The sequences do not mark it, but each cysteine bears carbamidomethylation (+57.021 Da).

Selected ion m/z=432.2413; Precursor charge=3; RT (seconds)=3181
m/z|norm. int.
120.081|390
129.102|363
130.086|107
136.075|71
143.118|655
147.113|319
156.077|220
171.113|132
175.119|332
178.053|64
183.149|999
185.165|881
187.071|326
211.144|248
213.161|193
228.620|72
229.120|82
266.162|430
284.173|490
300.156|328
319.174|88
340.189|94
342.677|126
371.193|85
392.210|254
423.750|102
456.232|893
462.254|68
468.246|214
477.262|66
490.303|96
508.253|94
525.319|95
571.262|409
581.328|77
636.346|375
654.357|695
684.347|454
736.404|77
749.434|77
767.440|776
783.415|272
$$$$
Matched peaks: 175.119 -> y(1) | 185.165 -> a(2) | 213.161 -> b(2) | 228.620 -> y(4)++ | 300.156 -> int EGL | 319.174 -> y(3) | 342.677 -> y(6)++ | 392.210 -> y(7)++ | 456.232 -> y(4) | 477.262 -> y(9)++ | 571.262 -> y(5) | 684.347 -> y(6) | 783.415 -> y(7)
Peptide call: LVEGLVLDHGSR 0.50 or LVEGIVLDHGSR 0.50
These differ only by I and L, which have the same mass.
Precursor neutral mass: 1293.702 Da

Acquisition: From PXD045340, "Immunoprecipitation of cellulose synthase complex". The biological material was derived from Arabidopsis thaliana. The study looks for proteins that interact with the cellulose synthase complex in Arabidopsis. It uses GFP-Trap co-immunoprecipitation from seedlings expressing YFP-CESA6 as bait, with a plasma membrane marker, LTi6b-GFP, as the control, followed by LC-MS/MS. The sample: material: seedlings; genotype: expressing LTi6b-GFP; treatment: control bait LTi6b-GFP; time: 10 days old; extract: GFP-Trap immunoprecipitation, on-bead trypsin digest. The digest was prepared with trypsin. Instrument: Q Exactive; fragmentation: HCD.